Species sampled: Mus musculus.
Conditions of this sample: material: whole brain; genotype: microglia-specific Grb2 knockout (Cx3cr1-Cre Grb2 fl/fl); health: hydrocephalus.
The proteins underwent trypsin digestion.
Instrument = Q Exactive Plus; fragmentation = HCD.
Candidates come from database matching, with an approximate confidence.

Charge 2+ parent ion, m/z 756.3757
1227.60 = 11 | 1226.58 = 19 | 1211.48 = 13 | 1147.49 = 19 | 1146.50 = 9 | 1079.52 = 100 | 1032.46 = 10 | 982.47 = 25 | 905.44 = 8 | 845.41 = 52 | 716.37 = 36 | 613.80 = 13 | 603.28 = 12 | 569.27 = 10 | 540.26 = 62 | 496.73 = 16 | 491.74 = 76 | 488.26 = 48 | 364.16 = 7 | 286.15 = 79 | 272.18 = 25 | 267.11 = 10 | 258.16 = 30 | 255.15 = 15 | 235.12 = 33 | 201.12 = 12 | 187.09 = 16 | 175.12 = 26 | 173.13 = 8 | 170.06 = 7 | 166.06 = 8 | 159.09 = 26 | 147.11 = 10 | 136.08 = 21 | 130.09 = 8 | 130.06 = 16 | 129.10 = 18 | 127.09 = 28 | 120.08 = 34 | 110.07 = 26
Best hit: VWFPHELDGQGAR (almost certain)
PTMs: none; Elemental formula: C69H98N20O19; Error: +3.4 ppm; Bonds covered: 8 of 12; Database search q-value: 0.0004; Protein match: Microtubule-associated protein 1A (Map1a, Q9QYR6); Taxon: Mus musculus; Precursor neutral mass: 1510.737 Da
Marked peaks:
1227.60 = 11 none | 1226.58 = 19 y11 | 1211.48 = 13 none | 1147.49 = 19 none | 1146.50 = 9 none | 1079.52 = 100 y10 | 1032.46 = 10 none | 982.47 = 25 y9 | 905.44 = 8 none | 845.41 = 52 y8 | 716.37 = 36 y7 | 613.80 = 13 y11²⁺ | 603.28 = 12 y6 | 569.27 = 10 none | 540.26 = 62 y10²⁺ | 496.73 = 16 none | 491.74 = 76 y9²⁺ | 488.26 = 48 y5 | 364.16 = 7 PHE internal | 286.15 = 79 b2 | 272.18 = 25 none | 267.11 = 10 HE internal | 258.16 = 30 a2 | 255.15 = 15 none | 235.12 = 33 PH internal | 201.12 = 12 none | 187.09 = 16 none | 175.12 = 26 y1 | 173.13 = 8 none | 170.06 = 7 none | 166.06 = 8 none | 159.09 = 26 imm(W) | 147.11 = 10 none | 136.08 = 21 none | 130.09 = 8 none | 130.06 = 16 none | 129.10 = 18 none | 127.09 = 28 none | 120.08 = 34 imm(F) | 110.07 = 26 imm(H)